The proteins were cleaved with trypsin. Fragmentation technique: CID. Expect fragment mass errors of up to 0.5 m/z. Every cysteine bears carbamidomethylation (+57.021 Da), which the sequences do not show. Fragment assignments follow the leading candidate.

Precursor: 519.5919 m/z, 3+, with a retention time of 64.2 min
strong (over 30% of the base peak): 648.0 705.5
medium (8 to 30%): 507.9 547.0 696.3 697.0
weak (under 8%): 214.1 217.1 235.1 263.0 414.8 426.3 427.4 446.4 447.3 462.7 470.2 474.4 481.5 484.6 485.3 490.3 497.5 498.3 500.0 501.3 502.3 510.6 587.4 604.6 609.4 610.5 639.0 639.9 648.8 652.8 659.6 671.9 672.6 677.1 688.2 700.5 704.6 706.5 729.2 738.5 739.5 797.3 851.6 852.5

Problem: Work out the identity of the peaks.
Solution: 235.1 -> a2 | 263.0 -> b2 | 490.3 -> y8++ | 547.0 -> y9++ | 609.4 -> y5 | 610.5 -> y5 M+1 | 648.0 -> y11++ | 696.3 -> y12-H2O++ | 705.5 -> y12++ | 738.5 -> y6 | 739.5 -> y6 M+1 | 851.6 -> y7 | 852.5 -> y7 M+1

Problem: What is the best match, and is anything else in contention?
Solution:
#1 FDSDIQLEYNGKK, 99%

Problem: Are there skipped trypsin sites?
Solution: Count: 1. Location: after K12.